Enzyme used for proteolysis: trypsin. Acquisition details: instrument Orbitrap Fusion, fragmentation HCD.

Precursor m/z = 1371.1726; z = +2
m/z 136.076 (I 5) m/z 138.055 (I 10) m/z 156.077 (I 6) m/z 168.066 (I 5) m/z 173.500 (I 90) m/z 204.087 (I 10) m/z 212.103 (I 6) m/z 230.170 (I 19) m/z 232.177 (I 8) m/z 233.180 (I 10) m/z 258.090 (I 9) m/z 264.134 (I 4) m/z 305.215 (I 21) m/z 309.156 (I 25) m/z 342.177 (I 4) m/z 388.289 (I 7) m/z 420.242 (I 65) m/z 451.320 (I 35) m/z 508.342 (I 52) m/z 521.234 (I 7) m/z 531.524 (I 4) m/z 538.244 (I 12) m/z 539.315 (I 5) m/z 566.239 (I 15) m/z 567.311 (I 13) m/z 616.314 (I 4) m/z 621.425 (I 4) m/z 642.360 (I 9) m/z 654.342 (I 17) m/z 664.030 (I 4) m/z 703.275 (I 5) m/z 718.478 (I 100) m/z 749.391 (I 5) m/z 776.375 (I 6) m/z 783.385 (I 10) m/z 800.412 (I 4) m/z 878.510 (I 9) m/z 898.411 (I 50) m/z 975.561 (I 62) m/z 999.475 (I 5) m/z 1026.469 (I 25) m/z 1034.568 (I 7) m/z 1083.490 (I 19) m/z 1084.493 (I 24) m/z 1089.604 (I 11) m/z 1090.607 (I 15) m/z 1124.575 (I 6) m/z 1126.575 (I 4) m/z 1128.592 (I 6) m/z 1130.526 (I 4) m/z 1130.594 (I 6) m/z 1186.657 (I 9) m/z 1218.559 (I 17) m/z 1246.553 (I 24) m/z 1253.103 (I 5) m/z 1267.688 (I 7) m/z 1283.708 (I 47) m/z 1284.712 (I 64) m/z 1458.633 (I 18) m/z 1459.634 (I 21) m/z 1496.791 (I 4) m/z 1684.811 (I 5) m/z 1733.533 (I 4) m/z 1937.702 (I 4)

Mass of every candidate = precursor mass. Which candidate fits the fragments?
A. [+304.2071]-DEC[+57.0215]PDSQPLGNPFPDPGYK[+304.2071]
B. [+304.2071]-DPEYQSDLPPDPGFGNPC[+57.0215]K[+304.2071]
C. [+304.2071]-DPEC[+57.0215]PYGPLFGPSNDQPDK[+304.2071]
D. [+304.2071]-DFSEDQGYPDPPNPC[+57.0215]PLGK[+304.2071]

Option D. The counts of b and y ions that match are 2 for A, 2 for B, 2 for C and 19 for D.

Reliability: 99%
Marked peaks: {"136.076": "imm(Y)", "212.103": "int. PN", "258.090": "int. PC[+57.0215]", "305.215": "whole tag", "309.156": "int. PPN", "420.242": "b1", "451.320": "y1", "508.342": "y2", "521.234": "int. PDPPN", "539.315": "a2", "566.239": "int. PPNPC[+57.0215]", "567.311": "b2", "621.425": "y3", "642.360": "y9^2", "654.342": "b3", "718.478": "y4", "783.385": "b4", "878.510": "y5", "898.411": "b5", "975.561": "y6", "1026.469": "b6", "1083.490": "b7", "1084.493": "b7+i", "1089.604": "y7", "1186.657": "y8", "1218.559": "a8", "1246.553": "b8", "1283.708": "y9", "1284.712": "y9+i", "1458.633": "b10", "1459.634": "b10+i"}